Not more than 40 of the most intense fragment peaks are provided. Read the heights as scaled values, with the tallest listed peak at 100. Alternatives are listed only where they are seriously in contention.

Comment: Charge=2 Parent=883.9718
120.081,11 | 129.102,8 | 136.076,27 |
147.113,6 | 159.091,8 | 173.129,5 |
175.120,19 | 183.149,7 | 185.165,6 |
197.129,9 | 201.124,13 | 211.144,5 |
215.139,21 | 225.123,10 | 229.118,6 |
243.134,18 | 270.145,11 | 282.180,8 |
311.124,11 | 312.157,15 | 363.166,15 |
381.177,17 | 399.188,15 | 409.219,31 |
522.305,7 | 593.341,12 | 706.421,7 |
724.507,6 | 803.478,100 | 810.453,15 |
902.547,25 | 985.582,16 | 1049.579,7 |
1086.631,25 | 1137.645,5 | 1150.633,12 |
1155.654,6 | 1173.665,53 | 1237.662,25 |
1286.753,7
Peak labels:
| m/z | ion |
|---|---|
| 120.081 | Imm-F |
| 173.129 | internal LS-CO |
| 175.120 | y1 |
| 183.149 | internal PI-CO |
| 197.129 | internal VP |
| 201.124 | internal LS |
| 211.144 | internal PI |
| 215.139 | a2 |
| 225.123 | b2-H2O |
| 243.134 | b2 |
| 282.180 | internal PIA |
| 312.157 | b3-H2O |
| 399.188 | b4-H2O |
| 409.219 | y3 |
| 522.305 | y4 |
| 593.341 | y5 |
| 706.421 | y6 |
| 803.478 | y7 |
| 810.453 | y15-H2O^2 |
| 902.547 | y8 |
| 985.582 | y9-CH4SO |
| 1049.579 | y9 |
| 1086.631 | y10-CH4SO |
| 1150.633 | y10 |
| 1173.665 | y11-CH4SO |
| 1237.662 | y11 |
| 1286.753 | y12-CH4SO |
Interpretation: ELSSLSTM[Oxidation]VPIAISFR
Conf.: almost certain
Close rivals: none found
Monoisotopic mass: 1765.9284 Da
Error: +0.4 ppm
Intensity explained: 79%
Backbone bonds with an ion: 11 of 15
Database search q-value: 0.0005
Precursor neutral mass: 1765.929 Da
Residues whose order the peaks leave open: E1-L2, S3-L5, S14-F15

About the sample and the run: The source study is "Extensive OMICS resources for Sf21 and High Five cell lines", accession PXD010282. Species listed for the study: Spodoptera frugiperda and Trichoplusia ni. Sample details: strain: Sf21; material: cells; extract: tryptic peptides, high pH reversed-phase prefractionated; method: MaxQuant Andromeda peak list, HCD FTMS. Digestion was done with trypsin. These are deconvoluted peaks, so an ion of higher charge, the precursor included, can appear at its 1+ m/z.